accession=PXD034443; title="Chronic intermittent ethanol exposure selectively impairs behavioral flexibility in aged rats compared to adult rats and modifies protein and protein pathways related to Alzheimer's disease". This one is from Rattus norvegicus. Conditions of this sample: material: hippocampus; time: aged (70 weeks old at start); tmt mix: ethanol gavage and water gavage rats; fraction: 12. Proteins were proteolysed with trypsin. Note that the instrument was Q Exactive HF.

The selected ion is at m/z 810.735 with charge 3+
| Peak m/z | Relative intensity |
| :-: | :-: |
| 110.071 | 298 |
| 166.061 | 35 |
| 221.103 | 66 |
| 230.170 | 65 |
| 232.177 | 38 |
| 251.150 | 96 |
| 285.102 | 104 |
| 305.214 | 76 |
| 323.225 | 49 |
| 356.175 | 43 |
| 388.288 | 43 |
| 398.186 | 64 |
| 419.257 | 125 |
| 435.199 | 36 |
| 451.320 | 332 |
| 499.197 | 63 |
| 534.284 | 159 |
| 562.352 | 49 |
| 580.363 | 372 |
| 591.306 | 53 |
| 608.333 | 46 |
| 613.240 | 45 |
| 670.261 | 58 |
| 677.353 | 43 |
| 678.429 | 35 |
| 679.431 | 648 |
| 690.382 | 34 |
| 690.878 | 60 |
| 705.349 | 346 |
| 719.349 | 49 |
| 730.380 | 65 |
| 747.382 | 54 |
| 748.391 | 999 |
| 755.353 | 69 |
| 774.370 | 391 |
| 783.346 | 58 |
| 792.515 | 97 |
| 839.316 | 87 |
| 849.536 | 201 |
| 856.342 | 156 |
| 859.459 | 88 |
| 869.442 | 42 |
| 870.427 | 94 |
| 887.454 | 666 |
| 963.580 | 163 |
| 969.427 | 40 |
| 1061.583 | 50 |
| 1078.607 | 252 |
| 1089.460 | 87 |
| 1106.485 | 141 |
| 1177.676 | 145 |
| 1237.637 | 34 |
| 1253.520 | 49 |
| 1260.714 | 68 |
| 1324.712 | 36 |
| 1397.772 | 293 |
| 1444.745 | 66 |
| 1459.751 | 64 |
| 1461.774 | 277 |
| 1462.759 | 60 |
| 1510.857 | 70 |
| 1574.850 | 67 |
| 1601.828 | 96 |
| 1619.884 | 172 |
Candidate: (tmtpro)-NDGNC(triox)IHM(ox)VDNGIVEK(tmtpro)
Certainty: 90%
Not ruled out: none found
Elemental formula: C87[13C]14H166N24[15N]4O36S2
Calculated monoisotopic mass: 2429.1812 Da
Explained intensity: 59%
From protein: Rap1 GTPase-GDP dissociation stimulator 1 (Rap1gds1, A0A0G2K1D2)
Observed mass: 2429.183 Da
Order taken from the database: none
Matched peaks: y1 at 451.320, y2 at 580.363, y3 at 679.431, y4 at 792.515, y5 at 849.536, y6 at 963.580, y7 at 1078.607, y8 at 1177.676, y9 at 1324.712, y10 at 1461.774, y11 at 1574.850, b1 at 419.257, b2 at 534.284, b3 at 591.306, b4 at 705.349, b5 at 856.342, b6 at 969.427, b7 at 1106.485, b8 at 1253.520, y2-H2O at 562.352, y7-NH3 at 1061.583, y9-CH4SO at 1260.714, y10-CH4SO at 1397.772, y10-NH3 at 1444.745, y11-CH4SO at 1510.857, b5-NH3 at 839.316, b7-NH3 at 1089.460, a4 at 677.353, int IH at 251.150, int HM(ox) at 285.102, int IHM(ox) at 398.186, int HM(ox)VD at 499.197, Imm-H at 110.071, intact tag at 305.214